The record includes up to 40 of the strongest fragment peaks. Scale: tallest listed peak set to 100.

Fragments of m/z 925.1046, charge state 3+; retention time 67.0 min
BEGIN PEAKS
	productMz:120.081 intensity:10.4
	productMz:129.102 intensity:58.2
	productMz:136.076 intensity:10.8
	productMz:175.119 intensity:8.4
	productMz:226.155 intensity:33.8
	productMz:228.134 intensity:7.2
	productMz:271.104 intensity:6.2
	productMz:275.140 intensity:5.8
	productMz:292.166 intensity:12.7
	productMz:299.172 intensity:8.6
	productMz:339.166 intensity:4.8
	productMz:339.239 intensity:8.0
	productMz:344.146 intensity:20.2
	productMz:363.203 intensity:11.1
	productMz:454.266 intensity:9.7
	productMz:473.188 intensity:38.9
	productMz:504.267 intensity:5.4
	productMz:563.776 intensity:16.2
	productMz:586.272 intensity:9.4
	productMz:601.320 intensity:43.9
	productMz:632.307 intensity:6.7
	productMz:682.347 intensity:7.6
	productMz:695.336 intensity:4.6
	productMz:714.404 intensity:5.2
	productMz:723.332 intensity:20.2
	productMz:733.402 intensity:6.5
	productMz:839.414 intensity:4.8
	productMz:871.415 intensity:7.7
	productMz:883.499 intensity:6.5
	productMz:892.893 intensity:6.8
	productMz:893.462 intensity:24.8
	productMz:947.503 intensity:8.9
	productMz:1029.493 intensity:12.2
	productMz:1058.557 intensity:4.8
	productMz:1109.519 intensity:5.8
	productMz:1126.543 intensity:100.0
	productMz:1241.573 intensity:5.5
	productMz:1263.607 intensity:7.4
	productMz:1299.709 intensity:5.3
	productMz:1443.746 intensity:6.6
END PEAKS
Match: YKAAFTEC[Carbamidomethyl]C[Carbamidomethyl]QAADKAAC[Carbamidomethyl]LLPKLDE
Probability correct: 90%
Alternative assignments: n/a
Mods: carbamidomethylation on C8, carbamidomethylation on C9 and carbamidomethylation on C17
Monoisotopic mass: 2772.2921 Da
Mass error: -0.0 ppm
Matched intensity: 24%
Bonds covered: 7 of 23
Protein match: Albumin (ALB, P02768)
Neutral mass: 2772.292 Da
Fragment assignments:
- 504.267: y4
- 601.320: y5
- 714.404: y6
- 1058.557: y9
- 1443.746: y13
- 1241.573: y22++
- 292.166: b2
- 363.203: b3
- 275.140: b2-NH3
- 339.239: int. LPK
- 454.266: int. PKLD
- 120.081: F immonium
- 136.076: Y immonium

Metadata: This sample is of Homo sapiens origin. Sample conditions: clinical group: histologically normal; time: fetal; material: gut; extract: basic reversed-phase peptide fractionation; method: basic reversed-phase fractionation, LTQ Orbitrap Elite; fraction: 22. MS/MS fragmentation: HCD.